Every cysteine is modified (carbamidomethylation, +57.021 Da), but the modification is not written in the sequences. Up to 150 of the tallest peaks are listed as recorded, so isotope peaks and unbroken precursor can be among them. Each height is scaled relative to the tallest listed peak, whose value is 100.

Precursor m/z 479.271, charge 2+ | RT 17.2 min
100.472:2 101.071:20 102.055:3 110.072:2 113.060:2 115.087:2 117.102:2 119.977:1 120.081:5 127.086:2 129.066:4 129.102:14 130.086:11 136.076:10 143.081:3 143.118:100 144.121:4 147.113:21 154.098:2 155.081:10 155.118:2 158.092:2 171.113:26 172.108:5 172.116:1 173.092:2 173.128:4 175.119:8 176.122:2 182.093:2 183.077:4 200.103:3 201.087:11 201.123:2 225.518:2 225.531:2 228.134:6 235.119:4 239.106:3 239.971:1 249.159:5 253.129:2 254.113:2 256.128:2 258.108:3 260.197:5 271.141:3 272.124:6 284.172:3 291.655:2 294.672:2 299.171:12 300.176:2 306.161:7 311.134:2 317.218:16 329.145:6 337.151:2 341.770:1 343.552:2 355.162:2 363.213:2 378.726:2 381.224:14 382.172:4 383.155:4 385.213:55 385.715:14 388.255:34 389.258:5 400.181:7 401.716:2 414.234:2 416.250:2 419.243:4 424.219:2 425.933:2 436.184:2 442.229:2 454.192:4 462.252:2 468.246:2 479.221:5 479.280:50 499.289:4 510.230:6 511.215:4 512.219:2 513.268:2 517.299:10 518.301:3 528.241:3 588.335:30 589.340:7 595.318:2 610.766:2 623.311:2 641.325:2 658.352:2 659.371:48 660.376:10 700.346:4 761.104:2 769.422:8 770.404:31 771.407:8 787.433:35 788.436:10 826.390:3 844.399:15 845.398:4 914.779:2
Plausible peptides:
1) AVQAAEAGIK, 0.99
Mods: none
Backbone bonds with an ion: 8 of 9
Observed mass: 956.527 Da
Order not shown by the fragments: A1-V2
Fragment ions:
- 101.071: immonium Q
- 102.055: immonium E
- 115.087: internal AA-CO
- 129.066: internal AG
- 129.102: y1-H2O
- 130.086: y1-NH3
- 143.081: internal AA
- 143.118: a2
- 144.121: a2 M+1
- 147.113: y1
- 171.113: b2
- 172.108: internal QA-CO
- 172.116: b2 M+1
- 173.092: internal AE-CO
- 183.077: internal AE-H2O
- 200.103: internal QA
- 201.087: internal AE
- 228.134: internal VQ
- 254.113: internal AAE-H2O
- 258.108: internal EAG
- 260.197: y2
- 271.141: internal QAA
- 272.124: internal AAE
- 294.672: y6(2+)
- 299.171: b3
- 300.176: b3 M+1
- 317.218: y3
- 329.145: internal AEAG
- 385.213: y8-H2O(2+)
- 385.715: y8-H2O(2+) M+1
- 388.255: y4
- 389.258: y4 M+1
- 400.181: internal QAAE
- 424.219: b5-NH3
- 499.289: y5-H2O
- 517.299: y5
- 518.301: y5 M+1
- 588.335: y6
- 589.340: y6 M+1
- 623.311: b7-H2O
- 641.325: b7
- 659.371: y7
- 660.376: y7 M+1
- 769.422: y8-H2O
- 770.404: y8-NH3
- 771.407: y8-NH3 M+1
- 787.433: y8
- 788.436: y8 M+1

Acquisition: The sample: organism: Arabidopsis thaliana; strain: Col-0; material: purified chloroplasts from rosette leaves; time: about 9 weeks after sowing; medium: potting mix, short day (10 h light); extract: PreOmics iST lysis, S-trap tryptic digest. Proteins were proteolysed with trypsin. How were the spectra acquired? On Q Exactive HF, using HCD.